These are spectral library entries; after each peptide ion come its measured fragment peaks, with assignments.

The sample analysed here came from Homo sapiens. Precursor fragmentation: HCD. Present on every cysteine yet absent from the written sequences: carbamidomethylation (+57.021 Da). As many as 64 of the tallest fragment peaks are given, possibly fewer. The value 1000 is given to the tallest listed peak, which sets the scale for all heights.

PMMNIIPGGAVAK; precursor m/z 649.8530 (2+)
BEGIN PEAKS
110.072, 89
120.081, 172
129.103, 229 <y(1)-H2O>
130.086, 90 <y(1)-NH3>
133.044, 70
136.076, 63
147.113, 201 <y(1)>
153.103, 383
157.098, 51
167.082, 30
169.133, 47
171.114, 32 <int. AV>
175.119, 90
183.149, 51 <int. IP-CO>
197.129, 32
200.140, 52 <y(2)-H2O>
201.106, 523 <a(2)>
201.124, 47 <y(2)-NH3>
211.144, 58 <int. IP>
212.103, 54 <int. PGG>
215.138, 45
218.151, 125 <y(2)>
228.134, 57 <int. NI>
229.101, 533 <b(2)>
246.091, 114 <int. MN>
256.093, 32
280.166, 28
283.140, 156 <int. PGGA>
298.177, 27
317.217, 26 <y(3)>
354.216, 30
359.030, 74
359.175, 111 <int. MNI>
360.143, 105 <b(3)>
377.132, 49 <int. MMN>
382.208, 233 <int. PGGAV>
405.214, 63
425.251, 26
429.162, 55
453.246, 107 <int. PGGAVA>
457.159, 47 <b(4)-NH3>
457.250, 53
472.260, 55 <int. MNII>
474.186, 237 <b(4)>
475.182, 58
490.216, 25 <int. MMNI>
542.250, 62
559.275, 101 <a(5)>
570.247, 53 <b(5)-NH3>
587.270, 175 <b(5)>
599.353, 1000 <y(7)>
700.362, 78
712.436, 333 <y(8)>
789.437, 54
799.443, 52
825.519, 97 <y(9)>
868.392, 26
904.466, 82
939.560, 112 <y(10)>
946.556, 27
969.449, 27
982.487, 29 <b(10)>
1070.606, 168 <y(11)>
1201.647, 30 <y(12)>
END PEAKS
Assignment confidence: 0.99